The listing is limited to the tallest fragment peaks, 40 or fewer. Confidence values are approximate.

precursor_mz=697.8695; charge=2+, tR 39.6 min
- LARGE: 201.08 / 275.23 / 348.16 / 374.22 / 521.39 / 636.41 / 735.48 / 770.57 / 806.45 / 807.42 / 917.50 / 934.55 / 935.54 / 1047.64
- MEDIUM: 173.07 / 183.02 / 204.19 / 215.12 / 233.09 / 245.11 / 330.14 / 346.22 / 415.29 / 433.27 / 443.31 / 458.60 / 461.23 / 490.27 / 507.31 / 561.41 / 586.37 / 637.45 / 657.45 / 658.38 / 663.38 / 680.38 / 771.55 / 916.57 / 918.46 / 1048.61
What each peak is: 204.19 y2; 275.23 y3; 374.22 y4; 521.39 y5; 636.41 y6; 735.48 y7; 806.45 y8; 934.55 y9; 1047.64 y10; 201.08 b2; 348.16 b3; 461.23 b4; 916.57 y9-18; 917.50 y9-17; 183.02 b2-18; 330.14 b3-18; 443.31 b4-18; 173.07 a2; 433.27 a4; 561.41 a5; 807.42 y8 isotope; 918.46 y9-17 isotope; 935.54 y9 isotope; 1048.61 y10 isotope
Putative peptide: EAFLQAVDFVAGK
P(correct): 0.99
Modifications: none; Molecular formula: C65H99N15O19; Monoisotopic mass: 1393.7242 Da; Intensity explained: 73%; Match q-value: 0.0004

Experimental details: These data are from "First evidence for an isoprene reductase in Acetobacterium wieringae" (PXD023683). An anaerobic enrichment culture dominated by Acetobacterium wieringae (with a minor Comamonas sp.) was grown on H2/bicarbonate with or without isoprene to find proteins involved in isoprene reduction to methylbutene. Label-free comparative metaproteomics of replicate cultures from both conditions was combined with metagenome-assembled genomes. Sample details: organism: enrichment culture (Acetobacterium wieringae and Comamonas sp.); material: cells; medium: H2/bicarbonate minimal medium; treatment: no isoprene; time: 10 days. Enzyme used for proteolysis: trypsin. Acquisition: HCD on Orbitrap Fusion Lumos. Fragment masses are of low resolution, good to about 0.5 m/z.